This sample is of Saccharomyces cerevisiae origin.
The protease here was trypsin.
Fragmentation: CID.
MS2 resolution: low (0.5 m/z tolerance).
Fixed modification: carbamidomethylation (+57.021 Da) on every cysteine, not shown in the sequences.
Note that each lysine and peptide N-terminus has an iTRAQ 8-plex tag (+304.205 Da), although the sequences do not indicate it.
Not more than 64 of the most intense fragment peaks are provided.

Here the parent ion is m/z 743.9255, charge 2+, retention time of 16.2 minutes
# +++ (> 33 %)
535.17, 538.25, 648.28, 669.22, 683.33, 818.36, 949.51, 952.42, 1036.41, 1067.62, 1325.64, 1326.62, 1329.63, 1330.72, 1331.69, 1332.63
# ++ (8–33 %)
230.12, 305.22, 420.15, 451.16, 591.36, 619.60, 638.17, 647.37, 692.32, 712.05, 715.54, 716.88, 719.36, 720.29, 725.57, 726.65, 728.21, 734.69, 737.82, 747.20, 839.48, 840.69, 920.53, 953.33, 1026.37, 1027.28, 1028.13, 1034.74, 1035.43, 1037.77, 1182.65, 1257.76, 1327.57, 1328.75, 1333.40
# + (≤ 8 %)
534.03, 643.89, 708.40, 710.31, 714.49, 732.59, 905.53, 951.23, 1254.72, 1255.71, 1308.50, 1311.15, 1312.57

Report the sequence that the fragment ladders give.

The neutral mass of the precursor (m/z 743.9255, 2+) is 1485.836 Da.

Reading the y ions from the C-terminus, with water plus a proton (19.018) as the start:
y1 451.16: +432.14 = K(+304.21)
y2 538.25: +87.09 = S
y3 669.22: +130.97 = M
y5 839.48: +170.26 = a gap that could be A + V, or G + L/I
y6 952.42: +112.94 = L/I
y7 1067.62: +115.20 = D
End of the y ladder to MH+: 419.22 = D with the terminal +304.21

b series (read from the N-terminus; start 1.007, a proton):
b1 420.15: +419.14 = D with the terminal +304.21
b2 535.17: +115.02 = D
b3 648.28: +113.11 = L/I
b4 747.20: +98.92 = V
b5 818.36: +71.16 = A
b6 949.51: +131.15 = M
b7 1036.41: +86.90 = S
Taking water and the last b ion from MH+ leaves 432.42 = K(+304.21)

The peptide that matches is DDLVAMSK, with a calculated mass of 1485.832 Da. Caveat: nothing in these steps tells L from I.

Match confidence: very strong, 99%
Fragment assignments:
535.17: b2
1036.41: b7
648.28: b3
952.42: y6
538.25: y2
818.36: b5
669.22: y3
949.51: b6
1067.62: y7
451.16: y1
420.15: b1
839.48: y5
734.69: precursor-H2O 2+
719.36: a4
747.20: b4
953.33: y6 isotope
534.03: y7 2+